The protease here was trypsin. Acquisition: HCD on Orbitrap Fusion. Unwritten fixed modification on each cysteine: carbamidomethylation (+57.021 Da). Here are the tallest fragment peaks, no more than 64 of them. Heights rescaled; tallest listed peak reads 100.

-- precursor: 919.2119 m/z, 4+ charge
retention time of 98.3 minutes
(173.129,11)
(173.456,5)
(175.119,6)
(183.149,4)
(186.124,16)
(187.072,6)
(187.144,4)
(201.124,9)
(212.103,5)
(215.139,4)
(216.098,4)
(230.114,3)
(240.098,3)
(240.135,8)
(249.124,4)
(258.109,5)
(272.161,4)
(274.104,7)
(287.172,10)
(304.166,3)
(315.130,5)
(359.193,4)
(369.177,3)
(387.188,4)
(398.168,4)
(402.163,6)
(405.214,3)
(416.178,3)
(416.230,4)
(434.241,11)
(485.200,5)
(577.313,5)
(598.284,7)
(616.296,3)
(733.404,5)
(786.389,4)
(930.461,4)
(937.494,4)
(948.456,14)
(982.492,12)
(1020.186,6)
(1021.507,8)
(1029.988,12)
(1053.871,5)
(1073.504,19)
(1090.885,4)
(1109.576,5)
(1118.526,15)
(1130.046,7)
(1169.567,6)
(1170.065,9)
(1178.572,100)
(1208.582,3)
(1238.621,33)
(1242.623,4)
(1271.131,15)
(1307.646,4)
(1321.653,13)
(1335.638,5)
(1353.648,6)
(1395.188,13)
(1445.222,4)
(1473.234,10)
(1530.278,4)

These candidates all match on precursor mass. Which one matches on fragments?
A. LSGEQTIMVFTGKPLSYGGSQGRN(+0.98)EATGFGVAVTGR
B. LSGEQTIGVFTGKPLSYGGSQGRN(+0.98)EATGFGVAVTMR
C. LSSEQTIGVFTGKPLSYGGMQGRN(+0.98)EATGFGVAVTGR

LSGEQTIGVFTGKPLSYGGSQGRN(+0.98)EATGFGVAVTMR, listed as B.

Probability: 95%
Interpreted peaks:
175.12,y1+
577.31,y5+
733.40,y7+
937.49,y9+
1109.58,y11+
1238.62,y12+
1353.65,y13+
948.46,y19++
1029.99,y20++
1073.50,y21++
1130.05,y22++
1178.57,y23++
1242.62,y24++
1271.13,y25++
1321.65,y26++
1395.19,y27++
930.46,y27+++
1473.23,y29++
982.49,y29+++
1020.19,y30+++
1053.87,y31+++
201.12,b2+
387.19,b4+
616.30,b6+
1021.51,y10-NH3+
1335.64,y13-H2O+
1169.57,y23-H2O++
1170.07,y23-NH3++
240.14,b3-H2O+
369.18,b4-H2O+
598.28,b6-H2O+
173.13,a2+
359.19,a4+
186.12,internal GK
187.07,internal GE
187.14,internal TI-CO
212.10,internal QT-H2O
215.14,internal TI
216.10,internal SQ
230.11,internal QT
240.10,internal EQ-H2O
249.12,internal FT
258.11,internal EQ
272.16,internal TIG
274.10,internal SGE
287.17,internal TGK
304.17,internal GVF
315.13,internal GEQ
402.16,internal SGEQ
405.21,internal GVFT
416.18,internal GEQT
434.24,internal FTGK